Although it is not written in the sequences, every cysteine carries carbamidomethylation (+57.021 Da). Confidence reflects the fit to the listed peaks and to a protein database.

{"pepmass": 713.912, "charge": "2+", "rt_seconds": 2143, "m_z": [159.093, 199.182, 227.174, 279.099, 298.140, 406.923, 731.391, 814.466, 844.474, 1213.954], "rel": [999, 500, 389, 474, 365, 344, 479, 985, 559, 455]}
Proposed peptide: LLNELLIEDNIK
Confidence in the match: 0.90
Modifications: none
Calculated mass: 1425.8079 Da
Explained intensity: 35%
Bonds covered: 3 of 11
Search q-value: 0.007
Ion assignments:
731.391 → y6
844.474 → y7
227.174 → b2
199.182 → a2

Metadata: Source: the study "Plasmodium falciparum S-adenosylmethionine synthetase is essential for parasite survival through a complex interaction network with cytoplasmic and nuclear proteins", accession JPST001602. Proteolysis was carried out with trypsin. The experiment used HCD for fragmentation.